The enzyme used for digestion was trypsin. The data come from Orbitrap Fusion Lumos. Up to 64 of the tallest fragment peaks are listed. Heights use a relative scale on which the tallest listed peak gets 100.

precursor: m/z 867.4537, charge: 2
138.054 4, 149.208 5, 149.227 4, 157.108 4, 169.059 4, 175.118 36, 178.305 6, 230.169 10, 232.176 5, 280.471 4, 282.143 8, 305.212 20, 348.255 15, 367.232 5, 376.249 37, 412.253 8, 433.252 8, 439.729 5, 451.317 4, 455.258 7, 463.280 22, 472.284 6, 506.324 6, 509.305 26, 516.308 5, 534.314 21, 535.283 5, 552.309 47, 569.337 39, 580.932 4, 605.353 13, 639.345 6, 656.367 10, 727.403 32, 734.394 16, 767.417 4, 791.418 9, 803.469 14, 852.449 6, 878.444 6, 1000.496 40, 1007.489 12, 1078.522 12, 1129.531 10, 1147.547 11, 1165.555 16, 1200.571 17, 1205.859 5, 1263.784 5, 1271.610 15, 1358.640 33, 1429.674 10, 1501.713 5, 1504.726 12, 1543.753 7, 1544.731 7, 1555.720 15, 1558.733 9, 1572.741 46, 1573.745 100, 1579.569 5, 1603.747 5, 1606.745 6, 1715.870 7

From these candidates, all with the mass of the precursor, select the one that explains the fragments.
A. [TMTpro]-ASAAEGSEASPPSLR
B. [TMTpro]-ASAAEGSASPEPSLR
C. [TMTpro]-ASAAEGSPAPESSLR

A. The matched b and y ions number 20 for A, 14 for B and 13 for C.

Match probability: 0.99
Ion assignments: y_1 at 175.12 | y_4 at 472.28 | y_5 at 569.34 | y_6 at 656.37 | y_7 at 727.40 | y_10 at 1000.50 | y_11 at 1129.53 | y_12 at 1200.57 | y_13 at 1271.61 | y_14 at 1358.64 | b_1 at 376.25 | b_2 at 463.28 | b_3 at 534.31 | b_4 at 605.35 | b_5 at 734.39 | b_6 at 791.42 | b_7 at 878.44 | b_8 at 1007.49 | b_9 at 1078.52 | b_10 at 1165.56 | y_1-H2O at 157.11 | y_4-NH3 at 455.26 | y_5-NH3 at 552.31 | y_6-NH3 at 639.35 | b_3-H2O at 516.31 | b_10-H2O at 1147.55 | a_1 at 348.26 | a_3 at 506.32 | int SPP at 282.14 | intact tag at 305.21